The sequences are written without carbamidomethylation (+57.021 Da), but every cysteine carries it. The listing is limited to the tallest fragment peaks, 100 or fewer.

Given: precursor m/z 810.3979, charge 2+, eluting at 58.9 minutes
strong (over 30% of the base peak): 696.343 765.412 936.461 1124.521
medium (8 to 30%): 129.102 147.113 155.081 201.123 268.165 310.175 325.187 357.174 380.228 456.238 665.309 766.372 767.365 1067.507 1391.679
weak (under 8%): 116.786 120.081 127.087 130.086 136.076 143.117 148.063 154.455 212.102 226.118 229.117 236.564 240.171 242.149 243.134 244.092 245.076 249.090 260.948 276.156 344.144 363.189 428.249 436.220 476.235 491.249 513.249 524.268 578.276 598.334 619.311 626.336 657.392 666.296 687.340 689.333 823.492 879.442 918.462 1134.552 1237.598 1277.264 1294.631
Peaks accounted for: 147.113 y1, 276.156 y2, 363.189 y3, 491.249 y4, 578.276 y5, 665.309 y6, 879.442 y8, 936.461 y9, 1067.507 y10, 1124.521 y11, 1237.598 y12, 619.311 y12++, 1294.631 y13, 1391.679 y14, 696.343 y14++, 229.117 b2, 129.102 y1-H2O, 130.086 y1-NH3, 918.462 y9-H2O, 687.340 y14-H2O++, 201.123 a2, 127.087 int. PG-CO, 155.081 int. PG, 268.165 int. PGL, 325.187 int. PGLG, 513.249 int. PGLGMG
Possible sequences:
- VEPGLGMGITSSQSEK | 0.99
PTMs: none | Formula: C67H114N18O26S | Precursor mass error: -3.7 ppm | Explained intensity: 64% | Cleavages seen: 13 of 15 | From protein: Cell division control protein 3 (CDC3, P32457) | Taxon: Saccharomyces cerevisiae | Residues the ladder does not order: V1-E2, I9-T10

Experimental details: Sample origin: Saccharomyces cerevisiae. Sample conditions: strain: S288c (ATCC 204508); material: tryptic digest of whole cells with spiked-in protein digests; spike-in mixture: sample 1. Digestion of the proteins employed trypsin. How were the spectra acquired? On Q Exactive, using HCD.